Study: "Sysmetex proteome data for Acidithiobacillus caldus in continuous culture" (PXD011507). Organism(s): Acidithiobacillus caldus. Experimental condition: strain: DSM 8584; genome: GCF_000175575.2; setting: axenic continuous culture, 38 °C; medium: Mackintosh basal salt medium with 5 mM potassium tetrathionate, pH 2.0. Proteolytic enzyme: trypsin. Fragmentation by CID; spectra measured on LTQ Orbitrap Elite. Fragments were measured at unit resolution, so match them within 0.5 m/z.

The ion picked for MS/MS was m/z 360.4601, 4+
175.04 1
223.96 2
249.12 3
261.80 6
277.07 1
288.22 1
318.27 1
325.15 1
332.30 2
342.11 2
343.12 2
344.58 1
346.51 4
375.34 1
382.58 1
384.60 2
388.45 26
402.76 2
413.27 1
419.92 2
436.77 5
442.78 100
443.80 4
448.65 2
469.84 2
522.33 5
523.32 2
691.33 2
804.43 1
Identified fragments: 522.33 -> y4+, 261.80 -> y4++, 388.45 -> y9+++, 442.78 -> y10+++ +Y, 691.33 -> b5+, 346.51 -> b5++, 804.43 -> b6+ +I, 249.12 -> a2+, 523.32 -> y4+ 13C
Possible sequences:
1) LYREEILPHIR - 99%
Molecular formula: C66H107N19O17
Theoretical neutral mass: 1437.8092 Da
Precursor mass error: +1.4 ppm
Share of listed intensity explained: 81%
Bond coverage: 5 of 10
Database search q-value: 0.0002
Protein: Ketol-acid reductoisomerase (NADP(+)) (ilvC, A0A1E7YUT8)
Organism: Acidithiobacillus caldus
Neutral mass: 1437.811 Da